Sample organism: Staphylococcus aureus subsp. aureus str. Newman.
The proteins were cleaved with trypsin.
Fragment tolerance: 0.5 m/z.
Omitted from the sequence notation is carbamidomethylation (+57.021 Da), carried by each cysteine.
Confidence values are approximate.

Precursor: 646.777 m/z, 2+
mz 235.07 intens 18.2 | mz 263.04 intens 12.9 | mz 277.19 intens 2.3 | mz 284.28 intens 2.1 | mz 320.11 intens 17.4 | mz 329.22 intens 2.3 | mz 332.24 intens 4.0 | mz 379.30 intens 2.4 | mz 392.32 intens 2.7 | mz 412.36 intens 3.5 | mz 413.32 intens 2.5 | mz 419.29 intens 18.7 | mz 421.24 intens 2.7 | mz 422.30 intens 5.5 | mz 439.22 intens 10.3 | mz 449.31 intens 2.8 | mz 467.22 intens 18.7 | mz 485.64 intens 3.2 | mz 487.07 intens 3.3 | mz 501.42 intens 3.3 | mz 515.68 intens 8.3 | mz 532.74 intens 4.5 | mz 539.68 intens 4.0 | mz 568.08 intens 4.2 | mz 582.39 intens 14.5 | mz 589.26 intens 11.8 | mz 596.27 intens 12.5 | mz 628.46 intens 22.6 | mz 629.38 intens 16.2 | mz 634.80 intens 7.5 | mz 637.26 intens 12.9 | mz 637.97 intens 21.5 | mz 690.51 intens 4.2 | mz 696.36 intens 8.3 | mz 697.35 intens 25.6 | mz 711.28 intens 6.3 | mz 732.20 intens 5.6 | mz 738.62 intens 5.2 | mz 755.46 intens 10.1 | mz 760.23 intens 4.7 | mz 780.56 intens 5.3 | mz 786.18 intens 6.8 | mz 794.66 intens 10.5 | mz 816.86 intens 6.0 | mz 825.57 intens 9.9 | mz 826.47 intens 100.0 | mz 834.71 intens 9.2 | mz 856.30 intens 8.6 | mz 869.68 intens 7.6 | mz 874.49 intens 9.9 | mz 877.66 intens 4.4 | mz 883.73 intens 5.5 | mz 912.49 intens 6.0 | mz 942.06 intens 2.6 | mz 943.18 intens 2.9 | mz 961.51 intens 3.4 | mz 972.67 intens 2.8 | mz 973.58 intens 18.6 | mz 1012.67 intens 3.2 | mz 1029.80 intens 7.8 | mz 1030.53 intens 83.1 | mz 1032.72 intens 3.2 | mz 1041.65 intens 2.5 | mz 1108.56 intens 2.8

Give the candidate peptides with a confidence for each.
DFGFEDYSFR(+10.01) [99%]

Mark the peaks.
826.47 [y_6], 1030.53 [y_8], 697.35 [y_5], 637.97 [precursor-H2O²⁺], 467.22 [b_4], 419.29 [y_3], 973.58 [y_7], 235.07 [a_2], 320.11 [b_3], 582.39 [y_4], 263.04 [b_2], 596.27 [b_5], 589.26 [y_9²⁺], 439.22 [a_4], 874.49 [b_7], 856.30 [b_7-H2O], 711.28 [b_6], 332.24 [y_2], 961.51 [b_8], 449.31 [b_4-H2O], 1108.56 [b_9]

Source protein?
Threonine--tRNA ligase (thrS, A6QHL6), residues 412 to 421.

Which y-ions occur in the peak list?
y2, y3, y4, y5, y6, y7, y8 and y9.